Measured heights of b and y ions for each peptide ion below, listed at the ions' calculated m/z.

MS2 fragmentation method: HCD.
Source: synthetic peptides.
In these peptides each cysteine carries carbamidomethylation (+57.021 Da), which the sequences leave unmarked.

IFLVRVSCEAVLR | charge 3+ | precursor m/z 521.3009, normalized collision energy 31
175.119, 3.0 (y1) / 261.160, 10.0 (b2)
387.271, 1.0 (y3) / 458.309, 3.0 (y4)
545.295, 3.0 (y9^2) / 587.351, 1.0 (y5)
594.830, 18.0 (y10^2) / 651.372, 100.0 (y11^2)
724.906, 54.0 (y12^2) / 834.414, 1.0 (y7)

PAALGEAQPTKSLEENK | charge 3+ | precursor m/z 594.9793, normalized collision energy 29
147.113, 7.0 (y1) / 169.097, 49.3 (b2)
240.134, 52.1 (b3) / 261.156, 18.3 (y2)
353.218, 14.1 (b4) / 390.198, 5.6 (y3)
410.240, 2.8 (b5) / 424.230, 1.4 (y7^2)
519.241, 4.2 (y4) / 523.280, 23.9 (y9^2)
539.282, 15.5 (b6) / 587.309, 2.8 (y10^2)
610.320, 9.9 (b7) / 622.828, 11.3 (y11^2)
632.325, 4.2 (y5) / 687.349, 7.0 (y12^2)
697.370, 1.4 (b14^2) / 715.860, 78.9 (y13^2)
719.357, 14.1 (y6) / 738.378, 12.7 (b8)
761.891, 2.8 (b15^2) / 772.402, 45.1 (y14^2)
807.920, 100.0 (y15^2) / 835.431, 2.8 (b9)
843.439, 62.0 (y16^2) / 847.452, 7.0 (y7)
936.479, 1.4 (b10) / 948.500, 7.0 (y8)
1045.552, 52.1 (y9) / 1173.611, 2.8 (y10)
1244.648, 4.2 (y11) / 1430.712, 1.4 (y13)

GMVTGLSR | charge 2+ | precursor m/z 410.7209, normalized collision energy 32
175.119, 43.0 (y1) / 189.069, 33.0 (b2)
262.151, 4.0 (y2) / 288.138, 2.0 (b3)
375.235, 4.0 (y3) / 389.185, 2.0 (b4)
432.257, 52.0 (y4) / 533.304, 100.0 (y5)
632.373, 53.0 (y6)

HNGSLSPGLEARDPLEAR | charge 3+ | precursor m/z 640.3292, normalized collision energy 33
175.119, 12.0 (y1) / 246.156, 43.0 (y2)
252.109, 45.0 (b2) / 309.131, 2.0 (b3)
396.163, 3.0 (b4) / 464.254, 20.0 (y8^2)
509.247, 3.0 (b5) / 585.336, 87.0 (y5)
596.279, 6.0 (b6) / 662.354, 18.0 (y12^2)
667.826, 11.0 (b13^2) / 700.362, 3.0 (y6)
705.870, 15.0 (y13^2) / 750.353, 3.0 (b8)
762.412, 10.0 (y14^2) / 805.928, 13.0 (y15^2)
834.439, 78.0 (y16^2) / 837.416, 8.0 (b16^2)
891.461, 100.0 (y17^2) / 992.480, 3.0 (b10)

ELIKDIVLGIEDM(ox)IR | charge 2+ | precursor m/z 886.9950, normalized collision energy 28
175.119, 8.0 (y1) / 243.134, 30.0 (b2)
356.218, 13.0 (b3) / 435.238, 11.0 (y3)
484.313, 5.0 (b4) / 550.265, 8.0 (y4)
599.340, 28.0 (b5) / 679.308, 20.0 (y5)
709.390, 55.0 (y12^2) / 712.424, 31.0 (b6)
765.932, 27.0 (y13^2) / 792.392, 13.0 (y6)
811.492, 27.0 (b7) / 822.474, 5.0 (y14^2)
849.413, 100.0 (y7) / 924.576, 34.0 (b8)
962.498, 63.0 (y8) / 981.598, 8.0 (b9)
1061.566, 53.0 (y9) / 1094.682, 7.0 (b10)
1174.650, 23.0 (y10) / 1223.725, 4.0 (b11)
1289.677, 50.0 (y11) / 1338.751, 6.0 (b12)
1417.772, 16.0 (y12) / 1530.856, 2.0 (y13)
1598.871, 2.0 (b14)

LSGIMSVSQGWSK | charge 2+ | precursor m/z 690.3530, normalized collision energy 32
147.113, 8.0 (y1) / 201.123, 28.0 (b2)
234.145, 24.0 (y2) / 258.145, 67.0 (b3)
371.229, 28.0 (b4) / 420.224, 15.0 (y3)
477.246, 35.0 (y4) / 502.269, 4.0 (b5)
505.242, 3.0 (y9^2) / 605.304, 14.0 (y5)
692.336, 68.0 (y6) / 791.405, 30.0 (y7)
878.437, 85.0 (y8) / 1009.477, 100.0 (y9)
1122.561, 5.0 (y10) / 1179.583, 22.0 (y11)
1266.615, 13.0 (y12)